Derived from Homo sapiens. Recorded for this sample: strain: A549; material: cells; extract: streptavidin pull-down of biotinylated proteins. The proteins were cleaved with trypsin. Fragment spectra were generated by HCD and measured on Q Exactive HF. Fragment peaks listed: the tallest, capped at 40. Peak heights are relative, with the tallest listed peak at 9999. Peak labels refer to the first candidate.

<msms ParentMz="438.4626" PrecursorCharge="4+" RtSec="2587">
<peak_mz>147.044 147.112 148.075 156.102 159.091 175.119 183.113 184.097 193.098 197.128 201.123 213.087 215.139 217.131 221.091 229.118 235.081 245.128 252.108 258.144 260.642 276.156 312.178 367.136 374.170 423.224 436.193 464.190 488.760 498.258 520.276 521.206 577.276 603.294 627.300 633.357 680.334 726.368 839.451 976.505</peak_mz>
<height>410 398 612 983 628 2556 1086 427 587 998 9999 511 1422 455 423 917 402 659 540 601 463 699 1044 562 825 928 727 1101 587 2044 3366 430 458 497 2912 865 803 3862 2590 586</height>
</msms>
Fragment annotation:
175.119  y1+
312.178  y2+
498.258  y3+
627.300  y4+
726.368  y5+
839.451  y6+
976.505  y7+
488.760  y7++
603.294  y9++
680.334  y11++
229.118  b2+
374.170  b3-H2O+
201.123  a2+
193.098  int(YG-CO)
213.087  int(PD)
221.091  int(YG)
252.108  int(NH)
367.136  int(DNH)
464.190  int(PDNH)
577.276  int(PDNHL)
159.091  W immonium
Possible sequences: {"DLYGPDNHLVEWHR": "near certain"}
Elemental formula: C79H111N23O23; Monoisotopic mass: 1749.8223 Da; Share of listed intensity explained: 68%; Backbone bonds with an ion: 10 of 13; Residues whose order the peaks leave open: D1-L2, G4-P5, D6-N7